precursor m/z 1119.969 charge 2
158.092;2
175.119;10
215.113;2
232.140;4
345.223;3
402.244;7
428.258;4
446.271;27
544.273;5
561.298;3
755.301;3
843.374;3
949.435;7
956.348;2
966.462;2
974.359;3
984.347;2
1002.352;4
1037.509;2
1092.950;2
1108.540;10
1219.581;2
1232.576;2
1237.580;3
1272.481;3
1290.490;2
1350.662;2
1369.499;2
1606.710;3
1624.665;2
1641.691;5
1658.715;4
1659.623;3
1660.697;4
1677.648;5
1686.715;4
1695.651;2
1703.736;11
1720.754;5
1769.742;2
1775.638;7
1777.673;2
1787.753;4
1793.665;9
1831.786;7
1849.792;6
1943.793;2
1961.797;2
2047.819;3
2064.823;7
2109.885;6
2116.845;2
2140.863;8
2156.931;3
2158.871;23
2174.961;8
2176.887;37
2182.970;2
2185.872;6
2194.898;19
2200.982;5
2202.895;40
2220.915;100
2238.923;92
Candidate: unidentified

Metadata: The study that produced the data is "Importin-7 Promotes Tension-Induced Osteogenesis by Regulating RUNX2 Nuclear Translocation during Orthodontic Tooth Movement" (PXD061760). The sample material stems from Rattus norvegicus. Sample details: material: bone marrow mesenchymal stem cells (lysate); pull-down: IgG control; extract: immunoprecipitate. Protein digestion was performed with trypsin. The mass spectrometer used for acquisition was Q Exactive. Fragments with a clear isotope pattern were recalculated as singly charged ions.